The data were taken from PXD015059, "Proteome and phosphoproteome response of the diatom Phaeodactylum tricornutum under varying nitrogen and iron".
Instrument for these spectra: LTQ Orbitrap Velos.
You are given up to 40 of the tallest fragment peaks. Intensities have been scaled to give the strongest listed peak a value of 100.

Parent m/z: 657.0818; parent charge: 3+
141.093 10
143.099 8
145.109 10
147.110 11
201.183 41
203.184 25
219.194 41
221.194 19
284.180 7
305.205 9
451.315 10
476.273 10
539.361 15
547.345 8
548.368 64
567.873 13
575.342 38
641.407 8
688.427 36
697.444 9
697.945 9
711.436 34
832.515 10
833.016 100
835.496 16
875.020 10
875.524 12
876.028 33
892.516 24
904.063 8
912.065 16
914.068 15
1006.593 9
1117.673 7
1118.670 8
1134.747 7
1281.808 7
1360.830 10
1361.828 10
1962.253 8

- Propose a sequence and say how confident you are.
  #1 [iTRAQ8plex]-GGGVIFGPK[iTRAQ8plex]PK[iTRAQ8plex]: secure, 99%

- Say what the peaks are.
  m/z 451.315: y1+
m/z 476.273: b3+
m/z 539.361: y4++
m/z 547.345: a4+
m/z 548.368: y2+
m/z 567.873: y5++
m/z 575.342: b4+
m/z 641.407: y6++
m/z 688.427: b5+
m/z 697.945: y7++
m/z 711.436: b9++
m/z 835.496: b6+
m/z 892.516: b7+
m/z 1134.747: y5+
m/z 1281.808: y6+